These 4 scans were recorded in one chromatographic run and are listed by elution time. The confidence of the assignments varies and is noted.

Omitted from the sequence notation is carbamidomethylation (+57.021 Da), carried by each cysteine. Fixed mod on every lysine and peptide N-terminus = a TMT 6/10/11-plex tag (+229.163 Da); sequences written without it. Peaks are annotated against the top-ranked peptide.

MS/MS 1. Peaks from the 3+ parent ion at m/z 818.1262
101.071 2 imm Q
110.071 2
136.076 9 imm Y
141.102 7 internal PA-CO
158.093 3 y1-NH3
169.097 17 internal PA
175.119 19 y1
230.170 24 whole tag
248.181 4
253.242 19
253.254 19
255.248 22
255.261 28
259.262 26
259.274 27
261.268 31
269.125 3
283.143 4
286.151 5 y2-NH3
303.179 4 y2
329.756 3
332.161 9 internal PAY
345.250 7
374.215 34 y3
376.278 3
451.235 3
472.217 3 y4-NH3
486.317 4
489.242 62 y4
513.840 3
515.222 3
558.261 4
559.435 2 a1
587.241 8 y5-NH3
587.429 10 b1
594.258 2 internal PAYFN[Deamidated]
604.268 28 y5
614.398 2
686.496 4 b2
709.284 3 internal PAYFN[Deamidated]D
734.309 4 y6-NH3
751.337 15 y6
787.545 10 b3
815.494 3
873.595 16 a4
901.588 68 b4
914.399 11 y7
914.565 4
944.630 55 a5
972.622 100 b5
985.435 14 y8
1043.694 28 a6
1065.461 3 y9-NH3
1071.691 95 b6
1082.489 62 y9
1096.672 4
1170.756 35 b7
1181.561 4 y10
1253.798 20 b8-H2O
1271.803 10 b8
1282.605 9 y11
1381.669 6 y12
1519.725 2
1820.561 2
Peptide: KVTNAVVTVPAYFN[Deamidated]DAQR
Estimated confidence: almost certain, 99%
Share of listed intensity explained: 78%
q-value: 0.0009

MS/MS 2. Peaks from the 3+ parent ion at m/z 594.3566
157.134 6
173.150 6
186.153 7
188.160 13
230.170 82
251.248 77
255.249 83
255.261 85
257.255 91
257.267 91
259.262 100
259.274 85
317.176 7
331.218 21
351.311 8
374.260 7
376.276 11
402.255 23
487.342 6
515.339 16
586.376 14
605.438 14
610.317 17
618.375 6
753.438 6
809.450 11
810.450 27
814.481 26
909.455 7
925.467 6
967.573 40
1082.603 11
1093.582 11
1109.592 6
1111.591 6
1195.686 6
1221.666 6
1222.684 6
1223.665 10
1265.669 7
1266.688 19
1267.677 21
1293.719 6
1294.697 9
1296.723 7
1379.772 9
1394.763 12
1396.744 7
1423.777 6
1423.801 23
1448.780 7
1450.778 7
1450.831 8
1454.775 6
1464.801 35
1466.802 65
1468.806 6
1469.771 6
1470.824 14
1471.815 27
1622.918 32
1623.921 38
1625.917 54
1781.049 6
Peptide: unknown

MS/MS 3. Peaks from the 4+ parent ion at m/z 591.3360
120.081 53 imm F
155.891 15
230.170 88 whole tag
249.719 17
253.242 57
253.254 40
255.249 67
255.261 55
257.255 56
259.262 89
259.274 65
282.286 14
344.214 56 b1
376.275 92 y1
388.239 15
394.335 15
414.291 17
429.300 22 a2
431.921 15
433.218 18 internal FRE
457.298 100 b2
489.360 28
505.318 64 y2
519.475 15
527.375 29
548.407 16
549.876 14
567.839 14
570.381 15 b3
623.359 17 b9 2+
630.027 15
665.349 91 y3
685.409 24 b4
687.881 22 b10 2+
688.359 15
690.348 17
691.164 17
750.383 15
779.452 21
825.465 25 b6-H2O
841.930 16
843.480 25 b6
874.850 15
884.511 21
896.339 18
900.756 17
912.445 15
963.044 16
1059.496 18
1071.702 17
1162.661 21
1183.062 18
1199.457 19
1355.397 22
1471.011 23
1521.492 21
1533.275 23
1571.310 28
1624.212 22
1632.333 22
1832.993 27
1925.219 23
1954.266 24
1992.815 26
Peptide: NILN[Deamidated]GTVFREPILCEK
Estimated confidence: almost certain, 99%
Share of listed intensity explained: 37%
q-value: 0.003

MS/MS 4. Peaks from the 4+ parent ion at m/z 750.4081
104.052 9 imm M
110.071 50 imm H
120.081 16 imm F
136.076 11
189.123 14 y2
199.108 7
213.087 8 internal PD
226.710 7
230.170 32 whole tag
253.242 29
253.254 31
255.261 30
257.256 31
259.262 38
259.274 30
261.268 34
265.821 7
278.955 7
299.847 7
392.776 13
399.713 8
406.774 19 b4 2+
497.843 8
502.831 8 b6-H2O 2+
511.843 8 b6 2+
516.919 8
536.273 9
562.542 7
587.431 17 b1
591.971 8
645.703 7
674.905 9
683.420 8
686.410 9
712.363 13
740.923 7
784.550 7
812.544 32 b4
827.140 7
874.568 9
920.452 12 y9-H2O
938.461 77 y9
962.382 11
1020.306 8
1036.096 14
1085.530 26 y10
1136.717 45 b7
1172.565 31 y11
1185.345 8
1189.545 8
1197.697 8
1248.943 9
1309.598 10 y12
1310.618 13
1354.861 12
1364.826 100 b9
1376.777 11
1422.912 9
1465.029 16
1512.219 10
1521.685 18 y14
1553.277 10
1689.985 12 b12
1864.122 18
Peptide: KGPAPLNLDIPDHSFPEGTMLVIG + a sodium ion in place of a proton (+21.982 Da) (site open)
Estimated confidence: about even, 40%
Also possible: other (about even, 60%)

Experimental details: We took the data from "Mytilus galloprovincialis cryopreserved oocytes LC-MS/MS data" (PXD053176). The biological source of the sample is Mytilus galloprovincialis. Conditions of this sample: material: oocytes; multiplexed conditions: seawater control, DMSO 1.5 M, ethylene glycol 1.5 M, each cryoprotectant with flash freezing or monitored slow freezing; fraction: 6. Peptides were generated by digestion with trypsin. MS/MS acquired on LTQ Orbitrap Elite.